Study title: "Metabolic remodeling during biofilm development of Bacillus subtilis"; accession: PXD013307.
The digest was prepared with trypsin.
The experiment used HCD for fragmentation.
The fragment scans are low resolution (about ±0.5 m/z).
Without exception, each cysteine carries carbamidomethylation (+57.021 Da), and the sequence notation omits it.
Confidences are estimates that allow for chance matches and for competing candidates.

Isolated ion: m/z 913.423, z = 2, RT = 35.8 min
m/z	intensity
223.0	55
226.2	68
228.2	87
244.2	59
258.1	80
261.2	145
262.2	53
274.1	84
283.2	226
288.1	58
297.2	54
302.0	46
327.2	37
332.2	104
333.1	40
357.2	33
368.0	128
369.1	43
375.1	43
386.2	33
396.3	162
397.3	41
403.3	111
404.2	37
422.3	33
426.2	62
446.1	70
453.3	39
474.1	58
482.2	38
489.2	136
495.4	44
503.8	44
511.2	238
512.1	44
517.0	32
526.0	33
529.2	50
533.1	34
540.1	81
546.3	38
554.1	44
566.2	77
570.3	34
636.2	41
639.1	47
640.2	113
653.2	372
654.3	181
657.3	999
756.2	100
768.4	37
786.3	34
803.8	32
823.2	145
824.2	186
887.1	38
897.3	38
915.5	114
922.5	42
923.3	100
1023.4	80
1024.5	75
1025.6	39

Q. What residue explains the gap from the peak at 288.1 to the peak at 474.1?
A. Observed 186.0, residue mass 186.1, matched to tryptophan (W).

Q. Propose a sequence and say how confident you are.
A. GDDWSNQTVGISYAANK
Estimated probability: 0.99

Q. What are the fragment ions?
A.
261.2: y2
332.2: y3
403.3: y4
566.2: y5
653.2: y6
823.2: y8
922.5: y9
1023.4: y10
288.1: b3
474.1: b4
244.2: y2-17
636.2: y6-17
657.3: b6-18
786.3: b7-17
446.1: a4
533.1: a5
404.2: y4 M+1
654.3: y6 M+1

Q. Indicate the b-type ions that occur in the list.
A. b3 and b4.

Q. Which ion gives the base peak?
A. At m/z 657.3 the ion is b6-18, which denotes the first 6 residues (GDDWSN), charge 1+ after loss of water.

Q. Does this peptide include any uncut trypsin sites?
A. None present.

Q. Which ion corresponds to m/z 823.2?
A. That peak, m/z 823.2, is y8: the last 8 residues (GISYAANK), charge 1+.